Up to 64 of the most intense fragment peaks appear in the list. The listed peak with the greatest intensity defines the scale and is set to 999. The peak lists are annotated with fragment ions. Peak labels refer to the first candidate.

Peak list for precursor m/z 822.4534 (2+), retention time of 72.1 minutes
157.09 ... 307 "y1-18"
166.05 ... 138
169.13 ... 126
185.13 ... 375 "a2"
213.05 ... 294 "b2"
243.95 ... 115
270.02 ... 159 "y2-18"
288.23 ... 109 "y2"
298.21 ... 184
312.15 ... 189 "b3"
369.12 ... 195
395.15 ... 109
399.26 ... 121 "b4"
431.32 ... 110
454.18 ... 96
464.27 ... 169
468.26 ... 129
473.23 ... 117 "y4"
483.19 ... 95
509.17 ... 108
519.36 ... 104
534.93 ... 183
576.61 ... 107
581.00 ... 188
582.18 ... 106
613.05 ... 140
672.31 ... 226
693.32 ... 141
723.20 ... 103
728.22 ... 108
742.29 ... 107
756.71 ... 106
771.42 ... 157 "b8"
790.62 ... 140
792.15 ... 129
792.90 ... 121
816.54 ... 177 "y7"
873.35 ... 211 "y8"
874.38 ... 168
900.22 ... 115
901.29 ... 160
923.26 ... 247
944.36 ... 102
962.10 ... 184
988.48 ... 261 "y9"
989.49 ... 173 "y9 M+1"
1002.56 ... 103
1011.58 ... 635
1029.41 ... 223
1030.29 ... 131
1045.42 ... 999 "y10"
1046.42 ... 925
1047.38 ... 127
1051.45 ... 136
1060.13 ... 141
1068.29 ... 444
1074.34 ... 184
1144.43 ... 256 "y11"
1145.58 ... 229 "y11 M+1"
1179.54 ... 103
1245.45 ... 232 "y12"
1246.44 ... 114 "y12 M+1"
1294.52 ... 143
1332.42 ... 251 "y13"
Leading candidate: VIVSTVGDGTLENAIR
Match probability: 0.99
Not ruled out: n/a
Modified residues: none; Monoisotopic mass: 1642.8890 Da; Precursor error: +2.0 ppm; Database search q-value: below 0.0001; Protein match: DNA mismatch repair protein MutL (mutL, D6GSL2); Residues: 196-211; Organism: Filifactor alocis; Measured neutral mass: 1642.892 Da; Residues whose order the peaks leave open: V1-I2, T10-E12, N13-A14, I15-R16

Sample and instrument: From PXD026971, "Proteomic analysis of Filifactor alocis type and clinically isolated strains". The sample originates from Filifactor alocis. Sample details: material: cells; medium: fastidious anaerobe agar; time: 3 days; extract: tryptic digest (PreOmics iST). Cleavage enzyme: trypsin. Acquired on Orbitrap Fusion with HCD. Fragment masses are of low resolution, good to about 0.5 m/z.